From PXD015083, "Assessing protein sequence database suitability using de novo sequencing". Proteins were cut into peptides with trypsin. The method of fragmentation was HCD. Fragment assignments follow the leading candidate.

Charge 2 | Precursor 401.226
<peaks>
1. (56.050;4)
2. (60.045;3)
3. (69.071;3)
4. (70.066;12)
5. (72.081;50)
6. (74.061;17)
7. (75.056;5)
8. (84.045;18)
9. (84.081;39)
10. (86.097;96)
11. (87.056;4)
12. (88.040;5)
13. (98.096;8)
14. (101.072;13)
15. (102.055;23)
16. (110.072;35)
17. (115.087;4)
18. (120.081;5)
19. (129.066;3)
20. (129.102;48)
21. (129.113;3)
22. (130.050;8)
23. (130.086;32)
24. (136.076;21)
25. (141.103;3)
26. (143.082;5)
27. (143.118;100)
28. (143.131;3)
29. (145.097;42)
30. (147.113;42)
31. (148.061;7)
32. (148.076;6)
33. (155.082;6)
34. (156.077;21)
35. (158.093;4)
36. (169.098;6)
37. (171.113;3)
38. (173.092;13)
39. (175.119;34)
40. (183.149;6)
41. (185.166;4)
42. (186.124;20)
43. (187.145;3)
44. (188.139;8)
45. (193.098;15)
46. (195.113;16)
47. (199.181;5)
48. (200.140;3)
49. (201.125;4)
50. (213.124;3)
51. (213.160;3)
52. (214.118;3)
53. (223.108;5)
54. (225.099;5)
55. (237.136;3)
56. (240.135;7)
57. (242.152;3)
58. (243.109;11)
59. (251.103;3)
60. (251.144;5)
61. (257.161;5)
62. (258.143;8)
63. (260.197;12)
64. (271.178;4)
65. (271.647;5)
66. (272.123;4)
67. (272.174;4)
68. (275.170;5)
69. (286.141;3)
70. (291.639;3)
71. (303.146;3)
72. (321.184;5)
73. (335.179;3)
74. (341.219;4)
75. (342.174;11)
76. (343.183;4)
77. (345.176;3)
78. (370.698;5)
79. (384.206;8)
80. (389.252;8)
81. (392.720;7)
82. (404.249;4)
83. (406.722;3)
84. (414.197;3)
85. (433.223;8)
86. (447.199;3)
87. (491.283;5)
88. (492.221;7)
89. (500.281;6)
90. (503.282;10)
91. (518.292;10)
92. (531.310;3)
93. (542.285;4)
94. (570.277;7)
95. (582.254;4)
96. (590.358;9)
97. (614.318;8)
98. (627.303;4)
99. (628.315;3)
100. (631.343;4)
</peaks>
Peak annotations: imm(Q-NH3) at 84.045; imm(K-NH3) at 84.081; imm(L/I) at 86.097; imm(D) at 88.040; imm(Q) at 101.072; y1-H2O at 129.102; y1-NH3 at 130.086; a1 at 143.118; y1 at 147.113; b1 at 171.113; b2 at 242.152; y2-H2O at 257.161; y2-NH3 at 258.143; y5-H2O^2 at 271.647; y2 at 275.170; internal DGL at 286.141; precursor-NH3^2 at 392.720; b4 at 414.197; y5-H2O at 542.285; y6-NH3 at 614.318; y6 at 631.343
First choice: (cam)-LADGLQK
Probability correct: 60%
Precursor neutral mass: 800.437 Da